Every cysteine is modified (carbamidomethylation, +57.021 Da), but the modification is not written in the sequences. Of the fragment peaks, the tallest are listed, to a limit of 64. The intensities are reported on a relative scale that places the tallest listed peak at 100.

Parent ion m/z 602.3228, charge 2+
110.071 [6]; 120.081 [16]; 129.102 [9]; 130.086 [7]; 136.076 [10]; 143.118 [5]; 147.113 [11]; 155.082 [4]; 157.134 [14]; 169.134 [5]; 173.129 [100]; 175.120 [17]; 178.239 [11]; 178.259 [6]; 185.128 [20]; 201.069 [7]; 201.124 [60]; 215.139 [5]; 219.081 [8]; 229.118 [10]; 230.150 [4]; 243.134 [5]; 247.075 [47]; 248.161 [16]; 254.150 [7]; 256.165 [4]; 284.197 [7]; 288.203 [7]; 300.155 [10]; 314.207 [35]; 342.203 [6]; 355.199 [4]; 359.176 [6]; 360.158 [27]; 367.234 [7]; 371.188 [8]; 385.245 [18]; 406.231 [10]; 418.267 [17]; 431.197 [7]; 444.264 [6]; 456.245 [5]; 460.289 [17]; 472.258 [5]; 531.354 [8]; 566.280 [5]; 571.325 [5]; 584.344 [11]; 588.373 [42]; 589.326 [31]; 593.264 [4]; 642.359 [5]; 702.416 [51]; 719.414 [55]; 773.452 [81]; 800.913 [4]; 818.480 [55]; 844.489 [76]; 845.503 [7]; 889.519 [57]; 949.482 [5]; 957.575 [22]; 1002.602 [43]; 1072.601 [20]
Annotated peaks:
* 175.120 = y1 +R
* 288.203 = y2 +L
* 460.289 = y4 +AT
* 589.326 = y5 +E
* 702.416 = y6 +L
* 773.452 = y7 +A
* 844.489 = y8 +A
* 957.575 = y9 +L
* 1072.601 = y10 +N(deam)
* 247.075 = b2 +MN(deam)
* 360.158 = b3 +L
* 431.197 = b4 +A
* 571.325 = y5-H2O
* 219.081 = a2
* 256.165 = internal LAA
* 300.155 = internal N(deam)LA
Proposed peptide: MN(deam)LAALEATLR
ID confidence: 0.99
Precursor error: -1.5 ppm
Backbone bonds with an ion: 9 of 10
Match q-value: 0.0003
Protein's organism: Moorella thermoacetica
Residues the ladder does not order: A8-T9

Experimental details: The sample was sourced from Moorella thermoacetica ATCC 39073. Sample conditions: strain: ATCC 39073. Protease: trypsin. Note that the data were acquired on Orbitrap Fusion Lumos with HCD fragmentation.